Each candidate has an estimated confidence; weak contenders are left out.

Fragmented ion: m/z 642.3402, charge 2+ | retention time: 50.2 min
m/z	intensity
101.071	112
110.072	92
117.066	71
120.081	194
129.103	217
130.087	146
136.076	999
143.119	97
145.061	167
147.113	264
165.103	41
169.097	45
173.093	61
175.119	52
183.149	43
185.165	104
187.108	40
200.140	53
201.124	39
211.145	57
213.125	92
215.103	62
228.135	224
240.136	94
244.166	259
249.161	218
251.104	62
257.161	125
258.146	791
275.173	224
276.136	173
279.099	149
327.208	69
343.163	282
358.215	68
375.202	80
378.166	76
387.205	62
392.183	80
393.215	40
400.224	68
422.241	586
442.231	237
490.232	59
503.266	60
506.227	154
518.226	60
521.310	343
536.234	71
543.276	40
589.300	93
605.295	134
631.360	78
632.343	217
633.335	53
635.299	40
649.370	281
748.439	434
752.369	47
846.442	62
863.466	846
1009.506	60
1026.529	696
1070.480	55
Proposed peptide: SGLYDVQVFQK
Confidence: 99%
PTMs: none
Monoisotopic mass: 1282.6558 Da
Bonds covered: 9 of 10
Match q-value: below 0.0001
Protein: Mitochondrial ATPase complex subunit ATP10 (ATP10, P18496)
Position in protein: 85-95
Protein's organism: Saccharomyces cerevisiae
Observed mass: 1282.666 Da
Stretches of unproven order: S1-G2
Fragment matches:
- 101.071: Q immonium
- 117.066: a_2
- 120.081: F immonium
- 129.103: y_1-H2O
- 130.087: y_1-NH3
- 136.076: Y immonium
- 145.061: b_2
- 147.113: y_1
- 187.108: internal DV-CO
- 200.140: internal VQ-CO
- 215.103: internal DV
- 228.135: internal VQ
- 240.136: b_3-H2O
- 251.104: internal YD-CO
- 257.161: y_2-H2O
- 258.146: b_3
- 275.173: y_2
- 276.136: internal FQ
- 279.099: internal YD
- 343.163: internal DVQ
- 375.202: internal QVF
- 378.166: internal YDV
- 392.183: internal LYD
- 422.241: y_3
- 442.231: internal DVQV
- 503.266: internal QVFQ
- 506.227: internal YDVQ
- 518.226: b_5-H2O
- 521.310: y_4
- 536.234: b_5
- 632.343: y_5-NH3
- 633.335: precursor-H2O²⁺
- 649.370: y_5
- 748.439: y_6
- 846.442: y_7-NH3
- 863.466: y_7
- 1009.506: b_9
- 1026.529: y_8

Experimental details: Sample from Saccharomyces cerevisiae. Percoll-gradient purified mitochondria from YPGlyA-grown cells, guanidine lysis, acetone precipitation, tryptic digestion; Evosep One with Orbitrap Exploris 480, DDA positive mode; searches include phosphoadenosine (HKSTY) and phosphorylation variable modifications. Conditions of this sample: material: mitochondria; genotype: fmp40 deletion; method: Orbitrap Exploris 480, DDA positive mode. Protein digestion was performed with trypsin. Fragmentation type: HCD.